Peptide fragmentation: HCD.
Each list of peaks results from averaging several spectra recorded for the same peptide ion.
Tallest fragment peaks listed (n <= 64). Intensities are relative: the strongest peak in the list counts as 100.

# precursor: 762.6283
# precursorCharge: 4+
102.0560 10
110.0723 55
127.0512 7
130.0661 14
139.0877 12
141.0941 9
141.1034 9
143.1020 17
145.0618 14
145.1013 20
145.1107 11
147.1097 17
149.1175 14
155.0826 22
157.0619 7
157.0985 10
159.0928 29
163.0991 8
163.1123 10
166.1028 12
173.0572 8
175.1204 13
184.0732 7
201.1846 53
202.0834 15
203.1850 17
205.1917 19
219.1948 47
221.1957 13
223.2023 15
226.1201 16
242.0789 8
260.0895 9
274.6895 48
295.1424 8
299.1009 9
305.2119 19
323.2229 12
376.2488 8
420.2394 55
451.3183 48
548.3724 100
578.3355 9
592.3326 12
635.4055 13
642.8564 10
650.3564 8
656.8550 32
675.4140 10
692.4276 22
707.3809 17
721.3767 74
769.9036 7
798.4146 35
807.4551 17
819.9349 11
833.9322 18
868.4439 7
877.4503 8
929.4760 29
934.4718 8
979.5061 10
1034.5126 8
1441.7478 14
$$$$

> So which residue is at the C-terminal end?
K (lysine).

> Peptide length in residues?
24 residues.

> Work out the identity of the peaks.
451.3183  y1
548.3724  y2
274.6895  y2²⁺
635.4055  y3
692.4276  y4
807.4551  y5
979.5061  y7
420.2394  b1
675.4140  b3
592.3326  b8²⁺
656.8550  b9²⁺
1441.7478  b10
721.3767  b10²⁺
769.9036  b11²⁺
798.4146  b12²⁺
833.9322  b13²⁺
877.4503  b14²⁺
934.4718  b15²⁺
868.4439  b14-H2O²⁺
127.0512  internal SG-H2O
145.0618  internal SG
155.0826  internal PG
173.0572  internal GD
184.0732  internal SN-H2O
202.0834  internal SN
226.1201  internal PAG
242.0789  internal SGD-H2O
260.0895  internal SGD
102.0560  immonium E
159.0928  immonium W
305.2119  whole tag

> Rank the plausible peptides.
[iTRAQ8plex]-DVRPPAGWEEPGASNNSGDN[Deamidated]GSPK[iTRAQ8plex] (very high)

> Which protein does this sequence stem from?
ATP-dependent zinc metalloprotease FtsH (ftsH, P0AAI3), residues 597 to 620.

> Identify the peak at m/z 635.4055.
m/z 635.4055: y3, the last 3 residues (SPK), charge 1+.

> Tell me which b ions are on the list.
b1, b3, b8, b9, b10, b11, b12, b13, b14 and b15.